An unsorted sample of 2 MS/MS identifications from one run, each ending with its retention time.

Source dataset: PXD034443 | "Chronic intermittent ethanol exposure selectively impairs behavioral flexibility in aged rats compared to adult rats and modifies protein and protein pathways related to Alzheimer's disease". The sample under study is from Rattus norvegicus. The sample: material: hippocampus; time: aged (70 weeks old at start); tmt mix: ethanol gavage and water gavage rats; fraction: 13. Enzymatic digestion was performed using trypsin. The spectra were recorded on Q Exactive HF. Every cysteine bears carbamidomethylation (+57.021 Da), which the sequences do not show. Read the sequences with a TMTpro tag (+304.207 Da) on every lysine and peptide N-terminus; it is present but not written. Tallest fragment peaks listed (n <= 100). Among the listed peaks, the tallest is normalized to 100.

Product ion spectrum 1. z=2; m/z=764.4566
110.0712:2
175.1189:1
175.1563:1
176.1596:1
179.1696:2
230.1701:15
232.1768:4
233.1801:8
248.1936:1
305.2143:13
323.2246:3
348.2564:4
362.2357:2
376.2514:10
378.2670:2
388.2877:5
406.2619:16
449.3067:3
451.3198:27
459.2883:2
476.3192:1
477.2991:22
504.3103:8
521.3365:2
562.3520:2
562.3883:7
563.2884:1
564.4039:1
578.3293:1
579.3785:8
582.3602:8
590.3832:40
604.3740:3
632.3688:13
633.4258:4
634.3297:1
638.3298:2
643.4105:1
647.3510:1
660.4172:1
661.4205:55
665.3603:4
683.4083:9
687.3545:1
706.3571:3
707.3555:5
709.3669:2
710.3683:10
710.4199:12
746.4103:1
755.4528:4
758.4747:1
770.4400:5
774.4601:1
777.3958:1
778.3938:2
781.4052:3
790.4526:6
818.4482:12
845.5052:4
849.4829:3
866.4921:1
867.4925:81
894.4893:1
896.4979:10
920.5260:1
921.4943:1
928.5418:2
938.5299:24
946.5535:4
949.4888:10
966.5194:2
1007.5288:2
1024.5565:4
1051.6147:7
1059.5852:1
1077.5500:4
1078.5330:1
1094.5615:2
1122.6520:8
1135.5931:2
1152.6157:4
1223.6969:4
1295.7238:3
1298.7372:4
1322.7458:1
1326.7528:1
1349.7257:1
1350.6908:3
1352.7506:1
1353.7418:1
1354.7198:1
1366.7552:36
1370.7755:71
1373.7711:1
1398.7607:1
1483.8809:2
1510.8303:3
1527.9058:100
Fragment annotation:
- y1, 451.3198
- y2, 582.3602
- y3, 683.4083
- y4, 770.4400
- y5, 867.4925
- y6, 938.5299
- y7, 1051.6147
- y8, 1122.6520
- b1, 406.2619
- b2, 477.2991
- b3, 590.3832
- b4, 661.4205
- b5, 758.4747
- b6, 845.5052
- b7, 946.5535
- y5-H2O, 849.4829
- y6-H2O, 920.5260
- b2-H2O, 459.2883
- b4-H2O, 643.4105
- b7-H2O, 928.5418
- b8-H2O, 1059.5852
- a1, 378.2670
- a2, 449.3067
- a3, 562.3883
- a4, 633.4258
- prec-H2O 2+, 755.4528
- prec, 1527.9058
- cleaved tag, 305.2143
Match: TALAPSTMK 99%
Retention time: 51.5 min

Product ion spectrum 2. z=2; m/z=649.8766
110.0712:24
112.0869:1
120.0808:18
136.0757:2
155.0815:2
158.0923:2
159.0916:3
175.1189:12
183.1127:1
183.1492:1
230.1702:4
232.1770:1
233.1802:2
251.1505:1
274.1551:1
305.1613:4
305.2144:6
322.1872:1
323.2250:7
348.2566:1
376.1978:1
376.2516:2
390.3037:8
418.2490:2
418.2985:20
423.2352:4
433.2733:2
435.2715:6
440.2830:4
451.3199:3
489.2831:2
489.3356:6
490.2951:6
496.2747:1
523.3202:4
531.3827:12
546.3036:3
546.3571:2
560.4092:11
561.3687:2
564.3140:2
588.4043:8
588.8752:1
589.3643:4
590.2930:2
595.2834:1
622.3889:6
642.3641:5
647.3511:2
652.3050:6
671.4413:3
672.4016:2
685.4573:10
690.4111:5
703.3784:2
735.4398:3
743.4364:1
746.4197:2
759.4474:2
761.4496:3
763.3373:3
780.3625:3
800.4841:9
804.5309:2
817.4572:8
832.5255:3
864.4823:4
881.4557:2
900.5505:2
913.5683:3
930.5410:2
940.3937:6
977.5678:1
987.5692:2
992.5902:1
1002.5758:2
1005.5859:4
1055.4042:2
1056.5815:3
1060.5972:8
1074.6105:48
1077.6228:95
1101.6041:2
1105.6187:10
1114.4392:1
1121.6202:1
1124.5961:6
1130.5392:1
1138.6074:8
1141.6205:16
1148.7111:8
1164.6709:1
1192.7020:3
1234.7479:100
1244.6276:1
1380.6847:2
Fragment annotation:
- y1, 175.1189
- y2, 322.1872
- y3, 435.2715
- y4, 564.3140
- y7, 881.4557
- b1, 418.2985
- b2, 489.3356
- b3, 588.4043
- b4, 735.4398
- b5, 864.4823
- b6, 977.5678
- y1-NH3, 158.0923
- y2-NH3, 305.1613
- y3-NH3, 418.2490
- y4-H2O, 546.3036
- y5-CH4SO, 647.3511
- y6-CH4SO, 746.4197
- y7-CH4SO, 817.4572
- b4-CH4SO, 671.4413
- b5-CH4SO, 800.4841
- b6-CH4SO, 913.5683
- a1, 390.3037
- a3, 560.4092
- immonium R-NH3, 112.0869
- immonium F, 120.0808
- cleaved tag, 305.2144
Match: IAVM[+15.9949]ELFR 99%
Retention time: 76.7 min